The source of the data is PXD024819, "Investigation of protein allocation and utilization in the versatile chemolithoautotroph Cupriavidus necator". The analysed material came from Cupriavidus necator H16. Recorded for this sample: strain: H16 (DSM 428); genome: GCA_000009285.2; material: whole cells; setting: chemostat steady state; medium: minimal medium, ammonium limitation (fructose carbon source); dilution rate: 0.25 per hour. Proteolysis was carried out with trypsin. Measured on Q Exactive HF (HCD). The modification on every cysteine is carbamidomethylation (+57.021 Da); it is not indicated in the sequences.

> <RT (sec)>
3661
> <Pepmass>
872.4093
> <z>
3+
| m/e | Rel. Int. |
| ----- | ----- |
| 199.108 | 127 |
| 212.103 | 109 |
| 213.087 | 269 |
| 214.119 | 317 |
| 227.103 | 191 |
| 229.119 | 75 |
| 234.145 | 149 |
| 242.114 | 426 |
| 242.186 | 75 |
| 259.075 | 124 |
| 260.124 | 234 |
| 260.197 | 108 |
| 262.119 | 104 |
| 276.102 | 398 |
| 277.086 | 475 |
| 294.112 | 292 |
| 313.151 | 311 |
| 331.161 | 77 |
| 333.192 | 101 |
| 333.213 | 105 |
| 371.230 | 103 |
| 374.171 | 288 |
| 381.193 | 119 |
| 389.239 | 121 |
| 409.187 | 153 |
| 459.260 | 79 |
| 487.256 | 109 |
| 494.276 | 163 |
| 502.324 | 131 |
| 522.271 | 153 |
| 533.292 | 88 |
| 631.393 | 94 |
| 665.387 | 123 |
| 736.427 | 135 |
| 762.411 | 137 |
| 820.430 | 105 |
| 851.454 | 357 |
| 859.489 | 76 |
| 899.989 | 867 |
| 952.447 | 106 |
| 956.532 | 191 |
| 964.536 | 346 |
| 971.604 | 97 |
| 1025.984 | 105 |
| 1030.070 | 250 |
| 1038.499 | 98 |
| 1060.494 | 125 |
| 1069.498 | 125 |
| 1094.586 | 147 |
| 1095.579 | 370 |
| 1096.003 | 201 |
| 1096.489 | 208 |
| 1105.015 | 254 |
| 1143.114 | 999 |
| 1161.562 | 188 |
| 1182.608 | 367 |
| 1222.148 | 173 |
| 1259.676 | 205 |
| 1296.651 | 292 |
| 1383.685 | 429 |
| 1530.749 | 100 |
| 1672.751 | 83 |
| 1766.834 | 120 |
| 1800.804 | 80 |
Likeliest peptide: GFGFIKPDEGEEELFAHFSAIQM[Oxidation]
Probability: 0.90
Also possible: none in contention
Modifications: oxidation on M23; Formula: C120H171N27O37S; Bond coverage: 9 of 22; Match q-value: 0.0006; Organism: Cupriavidus necator
Peak assignments: b(3) at 262.12 | y(2)-H2O at 276.10 | y(2)-NH3 at 277.09 | y(2) at 294.11 | a(4) at 381.19 | b(4) at 409.19 | a(5) at 494.28 | b(5) at 522.27 | b(17)(2+) at 952.45 | b(18)(2+) at 1025.98 | b(19)-H2O(2+) at 1060.49 | b(19)(2+) at 1069.50 | b(20)-H2O(2+) at 1096.00 | b(20)(2+) at 1105.02 | b(21)(2+) at 1161.56 | b(16) at 1766.83